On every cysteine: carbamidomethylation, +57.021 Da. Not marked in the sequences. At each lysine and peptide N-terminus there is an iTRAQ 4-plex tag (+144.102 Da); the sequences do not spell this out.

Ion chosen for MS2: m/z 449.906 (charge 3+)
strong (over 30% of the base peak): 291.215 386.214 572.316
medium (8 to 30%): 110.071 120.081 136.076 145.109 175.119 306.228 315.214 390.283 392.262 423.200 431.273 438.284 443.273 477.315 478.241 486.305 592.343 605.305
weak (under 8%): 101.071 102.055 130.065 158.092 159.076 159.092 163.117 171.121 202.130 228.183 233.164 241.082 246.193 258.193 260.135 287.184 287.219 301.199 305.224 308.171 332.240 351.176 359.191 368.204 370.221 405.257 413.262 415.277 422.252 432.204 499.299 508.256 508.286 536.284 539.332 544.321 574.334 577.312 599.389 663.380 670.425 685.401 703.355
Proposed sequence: DYLSADTFK (confidence 99%)
Modifications: only the fixed ones
Chemical formula: C56[13C]6H94N12[15N]2O19
Explained intensity: 33%
Cleavages seen: 6 of 8
Precursor neutral mass: 1346.696 Da
Stretches of unproven order: S4-D6
Peak labels: [(120.081, "imm(F)"), (136.076, "imm(Y)"), (145.109, "cleaved tag"), (260.135, "b1"), (291.215, "y1"), (423.200, "b2"), (438.284, "y2"), (508.286, "a3"), (536.284, "b3"), (539.332, "y3"), (605.305, "b4-H2O")]

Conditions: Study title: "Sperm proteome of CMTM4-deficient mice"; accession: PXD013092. The sample was obtained from Mus musculus. Sample conditions: material: sperm; itraq mix: Cmtm4 knockout and wild type. Digest: trypsin. Instrument = Q Exactive.